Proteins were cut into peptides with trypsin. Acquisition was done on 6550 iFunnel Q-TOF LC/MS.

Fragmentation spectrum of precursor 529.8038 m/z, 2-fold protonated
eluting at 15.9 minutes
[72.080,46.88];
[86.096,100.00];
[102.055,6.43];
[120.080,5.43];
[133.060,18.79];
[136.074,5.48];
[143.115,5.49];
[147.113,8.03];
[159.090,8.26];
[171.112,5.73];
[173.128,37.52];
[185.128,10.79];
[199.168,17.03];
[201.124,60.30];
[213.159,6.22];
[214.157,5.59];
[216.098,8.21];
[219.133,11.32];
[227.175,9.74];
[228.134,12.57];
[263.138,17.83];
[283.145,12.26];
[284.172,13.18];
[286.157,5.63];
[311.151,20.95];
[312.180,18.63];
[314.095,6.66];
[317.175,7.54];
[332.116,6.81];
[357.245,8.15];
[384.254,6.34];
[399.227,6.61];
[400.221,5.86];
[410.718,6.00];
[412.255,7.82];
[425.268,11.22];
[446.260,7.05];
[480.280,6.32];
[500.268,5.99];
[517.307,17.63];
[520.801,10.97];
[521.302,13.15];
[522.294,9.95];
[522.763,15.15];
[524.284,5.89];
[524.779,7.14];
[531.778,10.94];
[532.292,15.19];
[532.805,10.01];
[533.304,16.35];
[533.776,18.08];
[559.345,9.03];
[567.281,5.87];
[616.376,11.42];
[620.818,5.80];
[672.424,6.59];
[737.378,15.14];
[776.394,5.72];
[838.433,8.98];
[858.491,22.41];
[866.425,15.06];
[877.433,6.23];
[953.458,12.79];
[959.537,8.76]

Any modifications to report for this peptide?
No reportable modification.

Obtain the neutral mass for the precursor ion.
Result 1057.593 Da; calc: (m/z − 1.00728) × 2.

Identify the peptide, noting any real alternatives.
VTGELLVAEK
How sure: 99%

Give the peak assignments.
imm V at 72.080; imm L/I at 86.096; imm E at 102.055; y1 at 147.113; internal VA at 171.112; a2 at 173.128; b2 at 201.124; internal LV at 213.159; internal LL at 227.175; y4 at 446.260; y9^2 at 480.280; b5 at 500.268; p-18^2 at 520.801; p-17^2 at 521.302; y5 at 559.345; y6 at 672.424; y8 at 858.491; y9 at 959.537

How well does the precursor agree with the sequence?
That is an error of -8.4 ppm, since the calculated m/z is 529.8082.

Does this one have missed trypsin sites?
Missed sites: 0.